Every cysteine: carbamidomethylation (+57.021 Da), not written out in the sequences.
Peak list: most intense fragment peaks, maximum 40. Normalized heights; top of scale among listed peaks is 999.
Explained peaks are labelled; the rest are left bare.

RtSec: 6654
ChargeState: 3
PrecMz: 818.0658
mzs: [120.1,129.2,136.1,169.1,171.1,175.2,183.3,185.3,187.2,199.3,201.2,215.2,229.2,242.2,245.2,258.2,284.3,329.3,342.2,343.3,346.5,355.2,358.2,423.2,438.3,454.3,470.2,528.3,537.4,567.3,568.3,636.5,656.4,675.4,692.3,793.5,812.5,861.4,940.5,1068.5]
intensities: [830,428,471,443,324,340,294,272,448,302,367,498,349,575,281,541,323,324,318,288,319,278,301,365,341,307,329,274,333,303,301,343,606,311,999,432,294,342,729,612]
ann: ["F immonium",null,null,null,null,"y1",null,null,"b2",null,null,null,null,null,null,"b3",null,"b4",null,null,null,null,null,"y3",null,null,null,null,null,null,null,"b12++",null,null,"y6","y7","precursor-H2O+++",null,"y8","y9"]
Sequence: ADAAMLDELINNIQFTPGDFTR
How sure: fairly high, 90%
Modified residues: none; Formula: C107H166N28O36S; Monoisotopic mass: 2451.1740 Da; Precursor error: +0.6 ppm; Bond coverage: 10 of 21; Neutral mass: 2451.176 Da; Order not shown by the fragments: A1-D2, M5-N12, P17-D19, F20-T21

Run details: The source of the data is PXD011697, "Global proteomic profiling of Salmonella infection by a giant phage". Taxon: Salmonella phage SPN3US. Sample conditions: material: cells; medium: M9CA medium with glucose. The peptides come from proteins digested with trypsin. Acquisition instrument: Orbitrap Fusion Lumos. Low-resolution MS/MS; allow 0.5 m/z on fragment masses.